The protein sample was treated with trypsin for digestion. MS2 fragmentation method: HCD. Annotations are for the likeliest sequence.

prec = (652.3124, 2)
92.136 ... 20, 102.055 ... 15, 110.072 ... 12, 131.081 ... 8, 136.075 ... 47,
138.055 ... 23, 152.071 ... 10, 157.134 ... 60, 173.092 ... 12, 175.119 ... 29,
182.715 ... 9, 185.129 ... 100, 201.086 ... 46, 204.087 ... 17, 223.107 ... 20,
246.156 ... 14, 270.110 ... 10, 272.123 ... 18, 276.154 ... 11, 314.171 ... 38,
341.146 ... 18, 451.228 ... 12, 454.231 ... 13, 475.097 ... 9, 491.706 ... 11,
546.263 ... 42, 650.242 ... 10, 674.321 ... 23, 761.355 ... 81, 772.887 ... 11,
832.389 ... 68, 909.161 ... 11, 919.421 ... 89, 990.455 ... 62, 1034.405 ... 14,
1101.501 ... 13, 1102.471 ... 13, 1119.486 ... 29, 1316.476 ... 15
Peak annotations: {"y1 +R": 175.119, "y2 +A": 246.156, "y5 +GNE": 546.263, "y6 +Q": 674.321, "y7 +S": 761.355, "y8 +A": 832.389, "y9 +S": 919.421, "y10 +A": 990.455, "b2 +LA": 185.129, "b3 +E": 314.171, "y11-H2O": 1101.501, "y11-NH3": 1102.471, "b5-H2O": 454.231, "a2": 157.134, "internal-AE-CO": 173.092, "internal-AE": 201.086, "internal-AEA": 272.123, "E immonium": 102.055}
ID: LAEASASQGNEAR
How sure: 90%
Not ruled out: none
Elemental formula: C51H86N18O22 | Monoisotopic mass: 1302.6164 Da | Precursor mass error: -4.7 ppm | Intensity explained: 69% | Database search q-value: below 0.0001 | Neutral mass: 1302.610 Da